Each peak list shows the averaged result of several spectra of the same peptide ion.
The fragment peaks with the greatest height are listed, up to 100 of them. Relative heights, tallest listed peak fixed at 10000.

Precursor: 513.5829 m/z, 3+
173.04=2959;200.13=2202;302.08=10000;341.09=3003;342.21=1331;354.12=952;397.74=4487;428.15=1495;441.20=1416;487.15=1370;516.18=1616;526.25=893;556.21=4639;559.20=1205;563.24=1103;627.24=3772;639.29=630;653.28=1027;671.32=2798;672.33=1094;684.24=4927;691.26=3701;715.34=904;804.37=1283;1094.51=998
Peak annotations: 441.20 is y3 | 556.21 is y4 | 627.24 is y5 | 684.24 is y6 | 487.15 is b4 | 671.32 is b6 | 428.15 is b8^2 | 341.09 is b3-H2O | 653.28 is b6-H2O | 672.33 is b6 M+1
Rank 1: WTAQALLAGADM[Oxidation]M[Oxidation]K
Estimated confidence: 0.90
Lower-ranked matches: none in contention
Elemental formula: C66H107N17O21S2

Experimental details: The biological source of the sample is Zea mays. The fragmentation method was HCD. Fragments were measured at unit resolution, so match them within 0.5 m/z.